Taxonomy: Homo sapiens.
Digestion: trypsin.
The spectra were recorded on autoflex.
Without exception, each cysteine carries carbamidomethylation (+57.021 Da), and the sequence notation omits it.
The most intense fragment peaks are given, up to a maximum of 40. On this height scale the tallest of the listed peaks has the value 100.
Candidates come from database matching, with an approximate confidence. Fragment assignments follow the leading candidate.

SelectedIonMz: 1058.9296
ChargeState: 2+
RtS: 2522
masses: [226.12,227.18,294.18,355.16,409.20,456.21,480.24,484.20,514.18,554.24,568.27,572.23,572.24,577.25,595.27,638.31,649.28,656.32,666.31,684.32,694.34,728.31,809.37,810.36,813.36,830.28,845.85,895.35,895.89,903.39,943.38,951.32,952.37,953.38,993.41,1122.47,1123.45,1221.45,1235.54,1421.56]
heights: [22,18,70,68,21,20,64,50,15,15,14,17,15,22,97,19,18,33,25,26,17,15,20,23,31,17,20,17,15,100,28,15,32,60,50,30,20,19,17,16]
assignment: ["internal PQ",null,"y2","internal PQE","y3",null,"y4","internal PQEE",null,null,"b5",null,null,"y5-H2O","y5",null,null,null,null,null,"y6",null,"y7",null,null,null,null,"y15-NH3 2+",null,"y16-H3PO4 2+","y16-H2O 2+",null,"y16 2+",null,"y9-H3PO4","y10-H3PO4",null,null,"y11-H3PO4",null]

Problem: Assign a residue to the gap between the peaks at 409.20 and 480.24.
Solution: Observed difference: 71.04. Matching residue: alanine (A). Residue mass: 71.04.

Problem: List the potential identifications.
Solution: NVPQEESLEDS[+79.9663]DVDADFK
P(correct): 0.99

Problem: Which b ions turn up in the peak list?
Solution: b5.

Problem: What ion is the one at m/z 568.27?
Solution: That's b5 at m/z 568.27, in other words the first 5 residues (NVPQE), charge 1+.

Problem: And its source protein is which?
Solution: Importin subunit alpha-4 (KPNA3, O00505), residues 50 to 67.

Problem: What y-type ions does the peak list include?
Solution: y2, y3, y4, y5, y6, y7 and y16.